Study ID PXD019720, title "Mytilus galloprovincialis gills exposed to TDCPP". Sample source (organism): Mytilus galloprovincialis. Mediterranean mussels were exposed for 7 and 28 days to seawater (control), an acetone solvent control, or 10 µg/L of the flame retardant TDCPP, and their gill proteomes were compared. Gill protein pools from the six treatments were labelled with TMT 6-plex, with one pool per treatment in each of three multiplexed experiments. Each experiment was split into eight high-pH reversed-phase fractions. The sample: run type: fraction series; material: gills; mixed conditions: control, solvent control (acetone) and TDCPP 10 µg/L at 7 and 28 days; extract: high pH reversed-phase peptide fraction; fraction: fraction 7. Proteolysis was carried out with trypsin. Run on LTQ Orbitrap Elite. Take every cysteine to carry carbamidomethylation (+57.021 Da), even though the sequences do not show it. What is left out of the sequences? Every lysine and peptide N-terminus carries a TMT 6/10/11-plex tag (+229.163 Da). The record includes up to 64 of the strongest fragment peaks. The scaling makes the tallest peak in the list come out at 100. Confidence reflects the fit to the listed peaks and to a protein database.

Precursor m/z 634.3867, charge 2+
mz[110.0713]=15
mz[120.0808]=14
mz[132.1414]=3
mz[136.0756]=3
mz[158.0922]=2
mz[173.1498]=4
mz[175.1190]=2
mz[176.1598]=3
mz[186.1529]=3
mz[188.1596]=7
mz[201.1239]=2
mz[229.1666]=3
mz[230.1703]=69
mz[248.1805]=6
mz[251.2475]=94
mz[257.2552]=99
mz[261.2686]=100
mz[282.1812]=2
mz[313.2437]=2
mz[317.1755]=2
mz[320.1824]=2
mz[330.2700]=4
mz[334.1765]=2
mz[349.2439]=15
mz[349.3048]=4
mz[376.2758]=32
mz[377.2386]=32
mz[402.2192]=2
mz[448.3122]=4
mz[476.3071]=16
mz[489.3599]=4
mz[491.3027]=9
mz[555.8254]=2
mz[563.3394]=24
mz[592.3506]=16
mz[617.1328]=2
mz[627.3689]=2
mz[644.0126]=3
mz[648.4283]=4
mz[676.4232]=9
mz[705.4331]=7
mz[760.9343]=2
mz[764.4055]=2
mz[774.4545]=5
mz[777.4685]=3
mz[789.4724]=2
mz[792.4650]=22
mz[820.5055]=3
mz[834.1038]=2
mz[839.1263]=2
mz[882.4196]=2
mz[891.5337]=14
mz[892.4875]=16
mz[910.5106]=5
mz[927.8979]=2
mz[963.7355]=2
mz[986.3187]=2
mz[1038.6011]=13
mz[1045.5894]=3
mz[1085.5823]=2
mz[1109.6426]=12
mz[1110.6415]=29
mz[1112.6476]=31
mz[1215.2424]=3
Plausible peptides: {"FVSLTDK": "99%"}
PTMs: only the fixed ones
Calculated mass: 1266.7589 Da
Mass error: -0.1 ppm
Share of listed intensity explained: 36%
Bond coverage: 6 of 6
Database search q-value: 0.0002
Observed mass: 1266.759 Da
Fragment ions: 120.08: Imm-F, 230.17: intact tag, 349.24: a1, 376.28: y1, 377.24: b1, 448.31: a2, 476.31: b2, 491.30: y2, 563.34: b3, 592.35: y3, 648.43: a4, 676.42: b4, 705.43: y4, 774.45: y5-H2O, 777.47: b5, 792.47: y5, 891.53: y6